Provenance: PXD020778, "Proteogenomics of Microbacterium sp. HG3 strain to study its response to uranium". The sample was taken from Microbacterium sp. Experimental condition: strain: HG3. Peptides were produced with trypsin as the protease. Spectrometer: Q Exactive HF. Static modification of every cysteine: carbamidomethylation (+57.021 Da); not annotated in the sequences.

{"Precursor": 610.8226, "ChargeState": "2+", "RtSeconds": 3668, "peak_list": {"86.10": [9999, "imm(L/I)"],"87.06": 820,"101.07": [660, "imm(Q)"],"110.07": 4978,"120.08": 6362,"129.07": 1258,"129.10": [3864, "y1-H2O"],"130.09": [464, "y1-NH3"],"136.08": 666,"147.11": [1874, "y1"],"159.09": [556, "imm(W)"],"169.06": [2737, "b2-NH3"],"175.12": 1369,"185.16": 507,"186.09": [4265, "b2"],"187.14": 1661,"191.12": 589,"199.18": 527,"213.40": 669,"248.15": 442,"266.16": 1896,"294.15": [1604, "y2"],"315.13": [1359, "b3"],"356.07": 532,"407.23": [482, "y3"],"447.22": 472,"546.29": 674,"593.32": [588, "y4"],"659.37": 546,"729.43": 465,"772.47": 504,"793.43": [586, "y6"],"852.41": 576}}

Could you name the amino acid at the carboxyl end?
Residue: lysine (K).

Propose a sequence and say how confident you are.
GQELTVWIM(+15.99)K
Chance of being right: 99%

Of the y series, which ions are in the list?
y1, y2, y3, y4 and y6.

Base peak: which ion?
m/z 86.10 is imm(L/I): the immonium ion of leucine or isoleucine.